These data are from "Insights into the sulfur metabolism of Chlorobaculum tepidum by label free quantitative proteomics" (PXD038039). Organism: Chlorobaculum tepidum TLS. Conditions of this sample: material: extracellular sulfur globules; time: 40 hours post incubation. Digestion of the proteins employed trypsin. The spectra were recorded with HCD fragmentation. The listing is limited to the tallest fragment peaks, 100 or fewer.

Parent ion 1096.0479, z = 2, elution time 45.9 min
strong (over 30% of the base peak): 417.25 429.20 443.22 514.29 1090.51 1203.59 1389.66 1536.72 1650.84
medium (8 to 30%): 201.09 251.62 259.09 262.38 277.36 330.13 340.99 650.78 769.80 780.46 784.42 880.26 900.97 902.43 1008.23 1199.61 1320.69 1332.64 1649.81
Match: VAEEIIFGEISTGAQNDLER - 90%
Theoretical neutral mass: 2190.0804 Da
Explained intensity: 65%
Backbone bonds with an ion: 9 of 19
Stretches of unproven order: V1-E4, S11-T12, G13-D17, L18-R20
Identified fragments: y3 (417.25) | y8 (902.43) | y10 (1090.51) | y11 (1203.59) | y12 (1332.64) | y13 (1389.66) | y14 (1536.72) | y15 (1649.81) | b4 (429.20) | b7-H2O (784.42) | internal AE (201.09) | internal EE (259.09) | internal AEE (330.13) | internal AEEI (443.22)